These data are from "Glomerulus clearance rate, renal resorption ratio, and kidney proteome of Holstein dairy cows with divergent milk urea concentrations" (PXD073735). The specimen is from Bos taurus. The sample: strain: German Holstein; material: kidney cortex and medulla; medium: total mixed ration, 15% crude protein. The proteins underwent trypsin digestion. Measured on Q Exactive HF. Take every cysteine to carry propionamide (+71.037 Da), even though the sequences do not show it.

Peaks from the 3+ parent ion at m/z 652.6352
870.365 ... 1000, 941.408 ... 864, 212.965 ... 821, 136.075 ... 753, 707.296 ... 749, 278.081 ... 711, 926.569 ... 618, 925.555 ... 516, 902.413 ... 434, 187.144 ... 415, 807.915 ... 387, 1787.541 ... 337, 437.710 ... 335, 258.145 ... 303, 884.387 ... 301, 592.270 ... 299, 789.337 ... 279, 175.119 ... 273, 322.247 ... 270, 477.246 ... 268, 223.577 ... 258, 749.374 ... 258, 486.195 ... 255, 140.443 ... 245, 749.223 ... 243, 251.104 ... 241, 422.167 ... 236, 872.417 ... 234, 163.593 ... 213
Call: EKETEDGIIAYDDCGVK
Posterior probability: 99%
PTMs: only the fixed ones | Intensity explained: 43% | Protein match: Cold shock domain-containing protein E1 (CSDE1, A0A3Q1ML77) | Residues: 497-513 | Residues whose order the peaks leave open: E1-K2, E3-G7, C14-K17
Annotated peaks:
477.25	y4+
592.27	y5+
707.30	y6+
870.37	y7+
941.41	y8+
258.15	b2+
789.34	b7+
902.41	b8+
884.39	b8-H2O+
136.08	immonium Y